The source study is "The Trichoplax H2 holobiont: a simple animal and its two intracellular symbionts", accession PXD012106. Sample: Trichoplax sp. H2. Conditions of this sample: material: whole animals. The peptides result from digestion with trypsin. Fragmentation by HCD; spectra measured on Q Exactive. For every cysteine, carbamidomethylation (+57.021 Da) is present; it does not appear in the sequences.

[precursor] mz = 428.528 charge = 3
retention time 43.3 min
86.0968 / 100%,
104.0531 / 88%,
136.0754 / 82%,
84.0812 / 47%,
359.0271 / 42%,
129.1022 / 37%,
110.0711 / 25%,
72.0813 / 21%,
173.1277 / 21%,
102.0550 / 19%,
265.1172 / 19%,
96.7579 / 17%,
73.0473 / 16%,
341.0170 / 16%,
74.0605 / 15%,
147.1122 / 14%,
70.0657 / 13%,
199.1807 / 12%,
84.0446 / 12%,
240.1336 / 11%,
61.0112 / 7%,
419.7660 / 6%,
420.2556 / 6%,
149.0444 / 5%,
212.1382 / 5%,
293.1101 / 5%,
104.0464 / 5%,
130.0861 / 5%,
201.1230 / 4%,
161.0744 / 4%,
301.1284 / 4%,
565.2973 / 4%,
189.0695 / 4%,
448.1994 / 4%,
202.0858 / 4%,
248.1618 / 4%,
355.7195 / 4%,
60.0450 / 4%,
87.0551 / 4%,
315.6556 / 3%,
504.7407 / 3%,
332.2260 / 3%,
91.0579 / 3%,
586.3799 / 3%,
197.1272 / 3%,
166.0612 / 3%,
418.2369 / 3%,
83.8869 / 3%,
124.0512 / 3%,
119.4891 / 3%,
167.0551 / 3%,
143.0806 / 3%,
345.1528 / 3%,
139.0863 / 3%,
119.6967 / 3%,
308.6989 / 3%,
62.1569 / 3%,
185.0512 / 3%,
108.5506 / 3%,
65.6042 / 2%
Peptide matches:
* MGSLSTECDRK - 0.80
Measured neutral mass: 1282.562 Da
Ion assignments: 60.0450 is immonium S; 74.0605 is y1(2+); 84.0446 is immonium E-18; 84.0812 is immonium K-17; 86.0968 is immonium L/I; 102.0550 is immonium E; 104.0531 is immonium M; 129.1022 is y1-18; 130.0861 is y1-17; 147.1122 is y1; 161.0744 is a2; 189.0695 is b2; 345.1528 is y5-18(2+); 418.2369 is y3; 448.1994 is y7(2+); 504.7407 is y8(2+)